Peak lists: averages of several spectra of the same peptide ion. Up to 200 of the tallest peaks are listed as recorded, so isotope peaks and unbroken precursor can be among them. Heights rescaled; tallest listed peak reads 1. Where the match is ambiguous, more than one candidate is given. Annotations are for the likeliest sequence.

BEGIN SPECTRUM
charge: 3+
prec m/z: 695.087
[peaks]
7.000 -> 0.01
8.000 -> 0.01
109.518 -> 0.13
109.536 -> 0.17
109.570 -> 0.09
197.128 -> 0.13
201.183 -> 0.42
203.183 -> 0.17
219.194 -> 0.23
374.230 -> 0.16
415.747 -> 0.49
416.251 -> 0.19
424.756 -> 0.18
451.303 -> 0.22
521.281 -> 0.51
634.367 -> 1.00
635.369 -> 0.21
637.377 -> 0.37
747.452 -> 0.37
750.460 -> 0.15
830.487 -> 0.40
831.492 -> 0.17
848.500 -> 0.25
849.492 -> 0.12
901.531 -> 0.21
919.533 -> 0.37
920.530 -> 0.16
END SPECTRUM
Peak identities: 637.377: y3, 750.460: y4, 521.281: b2, 634.367: b3, 747.452: b4, 848.500: b5, 919.533: b6, 830.487: b5-18, 901.531: b6-18, 635.369: b3 isotope, 831.492: b5-18 isotope, 849.492: b5 isotope, 920.530: b6 isotope
Interpretation: [iTRAQ8plex]-SELITALSTLLGEK[iTRAQ8plex] (confidence 99%)
Calculated monoisotopic mass: 2082.2397 Da | Share of listed intensity explained: 63% | Backbone bonds with an ion: 7 of 13 | Organism: Arabidopsis thaliana | Order not fixed by the main ion series: S1-E2, L7-L10, G12-K14

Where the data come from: The material is from Arabidopsis thaliana. Which fragmentation method? HCD.